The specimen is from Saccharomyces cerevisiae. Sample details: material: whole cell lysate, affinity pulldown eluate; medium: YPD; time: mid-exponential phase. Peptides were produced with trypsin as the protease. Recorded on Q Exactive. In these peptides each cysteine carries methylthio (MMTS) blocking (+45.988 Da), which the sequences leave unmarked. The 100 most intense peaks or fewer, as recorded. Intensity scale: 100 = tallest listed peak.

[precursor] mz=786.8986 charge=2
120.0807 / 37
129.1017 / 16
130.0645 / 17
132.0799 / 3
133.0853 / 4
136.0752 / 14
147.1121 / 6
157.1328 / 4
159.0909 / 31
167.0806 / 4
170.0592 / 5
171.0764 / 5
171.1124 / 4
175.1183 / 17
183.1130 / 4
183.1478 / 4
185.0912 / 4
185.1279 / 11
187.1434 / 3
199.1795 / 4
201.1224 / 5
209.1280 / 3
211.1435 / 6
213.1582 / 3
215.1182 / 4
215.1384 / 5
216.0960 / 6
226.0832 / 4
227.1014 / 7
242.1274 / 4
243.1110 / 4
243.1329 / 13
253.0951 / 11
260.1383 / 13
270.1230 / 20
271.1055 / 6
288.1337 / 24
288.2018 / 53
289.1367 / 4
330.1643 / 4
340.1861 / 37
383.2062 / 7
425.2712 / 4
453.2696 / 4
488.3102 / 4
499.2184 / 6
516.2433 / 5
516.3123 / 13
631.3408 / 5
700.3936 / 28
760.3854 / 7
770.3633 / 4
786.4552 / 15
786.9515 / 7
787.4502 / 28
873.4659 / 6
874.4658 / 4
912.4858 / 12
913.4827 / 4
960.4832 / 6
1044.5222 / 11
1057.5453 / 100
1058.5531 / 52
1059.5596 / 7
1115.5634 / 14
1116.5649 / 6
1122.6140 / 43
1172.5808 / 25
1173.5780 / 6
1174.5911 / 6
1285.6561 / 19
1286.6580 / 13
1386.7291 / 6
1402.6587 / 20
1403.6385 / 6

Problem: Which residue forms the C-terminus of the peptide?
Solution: Arginine, written R.

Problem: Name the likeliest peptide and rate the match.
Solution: WTLDPSLEDLDIR (99%)

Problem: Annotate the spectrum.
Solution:
175.1183 → y1 +R
288.2018 → y2 +I
516.3123 → y4 +LD
631.3408 → y5 +D
760.3854 → y6 +E
873.4659 → y7 +L
960.4832 → y8 +S
1057.5453 → y9 +P
1172.5808 → y10 +D
1285.6561 → y11 +L
288.1337 → b2 +WT
516.2433 → b4 +LD
270.1230 → b2-H2O
383.2062 → b3-H2O
260.1383 → a2
167.0806 → int PS-H2O
183.1130 → int SL-H2O
185.0912 → int PS
187.1434 → int TL-CO
201.1224 → int SL
215.1384 → int TL
243.1329 → int LE
330.1643 → int TLD
159.0909 → imm(W)
289.1367 → b2 13C
874.4658 → y7 13C
1058.5531 → y9 13C
1059.5596 → y9 13C2
1173.5780 → y10 13C
1174.5911 → y10 13C2
1286.6580 → y11 13C

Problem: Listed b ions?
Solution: b2 and b4.

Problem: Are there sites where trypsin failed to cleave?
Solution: None present.

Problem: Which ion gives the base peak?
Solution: m/z 1057.5453 corresponds to y9, i.e. the last 9 residues (PSLEDLDIR), charge 1+.